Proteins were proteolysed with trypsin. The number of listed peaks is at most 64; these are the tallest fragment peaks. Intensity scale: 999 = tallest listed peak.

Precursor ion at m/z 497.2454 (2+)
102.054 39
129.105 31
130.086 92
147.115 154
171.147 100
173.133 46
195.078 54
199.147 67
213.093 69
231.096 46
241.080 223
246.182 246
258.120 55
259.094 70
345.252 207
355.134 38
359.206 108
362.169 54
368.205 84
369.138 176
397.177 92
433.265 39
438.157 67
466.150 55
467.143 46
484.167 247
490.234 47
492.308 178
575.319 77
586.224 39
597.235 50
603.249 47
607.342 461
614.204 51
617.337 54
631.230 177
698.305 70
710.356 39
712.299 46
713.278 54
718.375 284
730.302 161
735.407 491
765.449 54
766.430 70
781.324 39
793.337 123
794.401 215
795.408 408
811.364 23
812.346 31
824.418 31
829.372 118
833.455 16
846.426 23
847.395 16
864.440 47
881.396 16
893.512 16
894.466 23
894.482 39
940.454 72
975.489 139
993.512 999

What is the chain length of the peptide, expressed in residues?
Peptide length = 8 residues.

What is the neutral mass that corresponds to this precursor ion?
992.476 Da; that is (m/z − 1.00728) times 2.

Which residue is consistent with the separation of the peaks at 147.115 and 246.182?
A difference of 99.067 is observed; it matches valine (V), residue mass 99.068.

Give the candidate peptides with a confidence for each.
EEQDFVVK
Match confidence: 99%
Other contenders: n/a

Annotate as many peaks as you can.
{"102.054": "a1", "129.105": "y1-H2O", "130.086": "y1-NH3", "147.115": "y1", "171.147": "int. VV-CO", "199.147": "int. VV", "231.096": "a2", "241.080": "b2-H2O", "246.182": "y2", "259.094": "b2", "345.252": "y3", "359.206": "y6-H2O 2+", "362.169": "int. DFV", "368.205": "y6 2+", "369.138": "b3-H2O", "484.167": "b4-H2O", "490.234": "int. QDFV", "492.308": "y4", "607.342": "y5", "631.230": "b5-H2O", "718.375": "y6-NH3", "730.302": "b6-H2O", "735.407": "y6", "829.372": "b7-H2O", "846.426": "y7-H2O", "847.395": "b7", "864.440": "y7"}